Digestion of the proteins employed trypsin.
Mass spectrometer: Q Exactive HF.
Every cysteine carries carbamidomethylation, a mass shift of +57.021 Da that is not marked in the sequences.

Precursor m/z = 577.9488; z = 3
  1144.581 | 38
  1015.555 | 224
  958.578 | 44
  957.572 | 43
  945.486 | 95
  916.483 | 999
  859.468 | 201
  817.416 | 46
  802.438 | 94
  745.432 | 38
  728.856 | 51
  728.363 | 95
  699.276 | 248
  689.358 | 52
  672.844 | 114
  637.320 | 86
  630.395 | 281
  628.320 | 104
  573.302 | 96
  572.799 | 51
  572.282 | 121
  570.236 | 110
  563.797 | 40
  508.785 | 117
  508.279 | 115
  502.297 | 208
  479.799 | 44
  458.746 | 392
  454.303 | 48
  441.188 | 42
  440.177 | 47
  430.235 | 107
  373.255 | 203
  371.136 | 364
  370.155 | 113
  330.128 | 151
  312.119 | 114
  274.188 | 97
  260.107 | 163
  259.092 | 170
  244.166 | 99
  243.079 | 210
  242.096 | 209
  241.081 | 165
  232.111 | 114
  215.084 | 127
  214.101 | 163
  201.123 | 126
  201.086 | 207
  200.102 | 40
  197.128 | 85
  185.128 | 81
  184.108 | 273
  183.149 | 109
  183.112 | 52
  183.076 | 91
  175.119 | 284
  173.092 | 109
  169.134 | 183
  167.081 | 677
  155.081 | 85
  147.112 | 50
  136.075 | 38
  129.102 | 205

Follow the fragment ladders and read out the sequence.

The precursor m/z of 577.9488 at charge 3+ translates to a neutral mass of 1730.825 Da.

Take water plus a proton (19.018) as the start and read the y series from the C-terminus:
y1 175.119: +156.101 = R
y2 274.188: +99.069 = V
y3 373.255: +99.067 = V
y4 502.297: +129.042 = E
y5 630.395: +128.098 = K
y6 745.432: +115.037 = D
y7 802.438: +57.006 = G
y8 859.468: +57.030 = G
y9 916.483: +57.015 = G
y10 1015.555: +99.072 = V
y11 1144.581: +129.026 = E
What remains between the final y ion and the whole peptide (MH+)? 587.25 = residues not identified by this step

Sequence with mass gaps: {587.25}EVGGGDKEVVR.

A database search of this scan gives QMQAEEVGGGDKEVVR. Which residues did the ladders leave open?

QMQAE weighs 587.237, for the gap of 587.25.
The whole peptide comes to 1730.826 Da, against 1730.825 measured.

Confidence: 99%
Peak identities:
y9 916.483
y9^2 458.746
b3-NH3 371.136
y1 175.119
y5 630.395
b6-H2O 699.276
y10 1015.555
b2-NH3 243.079
b2-H2O 242.096
y4 502.297
int AE 201.086
y3 373.255
y8 859.468
int EE 259.092
int EE-H2O 241.081
b2 260.107
int AEE 330.128
prec-NH3^3 572.282
y10^2 isotope 508.785
y10^2 508.279
int AEE-H2O 312.119
y13^2 672.844
a2 232.111
b3-H2O 370.155
b5-H2O 570.236
int AE-CO 173.092
y8^2 430.235
y12-H2O^2 628.320
y2 274.188
y14-NH3^2 728.363
y7 802.438
int AE-H2O 183.076
y12^2 637.320
y11^2 572.799
b4-H2O 441.188
y11-H2O^2 563.797
int QA 200.102
y6 745.432
y11 1144.581